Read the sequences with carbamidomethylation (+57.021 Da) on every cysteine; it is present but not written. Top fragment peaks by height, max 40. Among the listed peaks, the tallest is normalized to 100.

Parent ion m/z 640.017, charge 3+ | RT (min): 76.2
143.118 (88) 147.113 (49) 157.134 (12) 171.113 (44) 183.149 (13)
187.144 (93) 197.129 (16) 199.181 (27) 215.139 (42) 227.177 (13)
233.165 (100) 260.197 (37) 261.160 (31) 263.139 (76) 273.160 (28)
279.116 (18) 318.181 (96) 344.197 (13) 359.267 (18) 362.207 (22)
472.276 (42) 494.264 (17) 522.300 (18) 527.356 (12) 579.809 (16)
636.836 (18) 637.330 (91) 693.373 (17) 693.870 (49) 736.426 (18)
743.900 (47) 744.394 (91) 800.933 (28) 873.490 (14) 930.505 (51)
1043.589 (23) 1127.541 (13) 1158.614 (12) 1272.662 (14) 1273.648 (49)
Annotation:
147.113 → y1 +K
260.197 → y2 +I
359.267 → y3 +V
736.426 → y6 +VYD
873.490 → y7 +H
930.505 → y8 +G
1043.589 → y9 +I
522.300 → y9^2
1158.614 → y10 +D
579.809 → y10^2
1273.648 → y11 +N[Deamidated]
637.330 → y11^2
693.870 → y12^2 +I
744.394 → y13^2 +T
800.933 → y14^2 +I
171.113 → b2 +GL
318.181 → b3 +F
143.118 → a2
187.144 → IT-28 internal
197.129 → IT-18 internal
215.139 → IT internal
233.165 → LF-28 internal
261.160 → LF internal
263.139 → VY internal
344.197 → FIT-18 internal
362.207 → FIT internal
Best candidate: GLFITIN[Deamidated]DIGHVYDVIK 0.95
Modified residues: deamidation on N7
Calculated monoisotopic mass: 1917.0248 Da
Explained intensity: 80%
Source protein: Malic enzyme (PSYICH_LOCUS2611, A0A9P0CCI7)
Taxon: Psylliodes chrysocephalus
Order not shown by the fragments: G1-L2, V12-D14

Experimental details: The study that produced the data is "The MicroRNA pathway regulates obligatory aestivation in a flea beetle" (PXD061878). Derived from Psylliodes chrysocephalus. Experimental condition: material: whole body, adult females (pool of 4). The enzyme used for digestion was trypsin. The spectra come from Q Exactive, and fragmentation was by HCD.